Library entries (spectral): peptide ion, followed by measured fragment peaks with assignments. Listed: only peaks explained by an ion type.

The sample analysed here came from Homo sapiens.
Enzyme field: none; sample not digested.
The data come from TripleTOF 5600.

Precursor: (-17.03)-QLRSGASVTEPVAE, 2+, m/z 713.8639
219.098   139 <y2>
397.220   67 <y4-H2O>
415.224   271 <y4>
417.202   68 <int(SVTE)>
596.333   73 <b6>
665.331   162 <b7-H2O>
683.344   177 <b7>
782.417   210 <b8>
883.489   82 <b9>
1012.511   999 <b10>
1180.641   181 <a12>
1208.616   305 <b12>
1279.650   94 <b13>
Match probability: 99%

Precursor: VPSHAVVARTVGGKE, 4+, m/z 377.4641
352.695   97 <y14 4+>
393.194   89 <int(PSHA)>
408.568   109 <y12 3+>
437.573   120 <y13 3+>
469.928   999 <y14 3+>
470.255   145 <y14 3+ isotope>
817.446   84 <y8>
916.527   229 <y9>
1015.602   90 <y10>
1086.629   220 <y11>
1223.678   84 <y12>
1310.701   111 <y13>
1407.775   113 <y14>
Match probability: 99%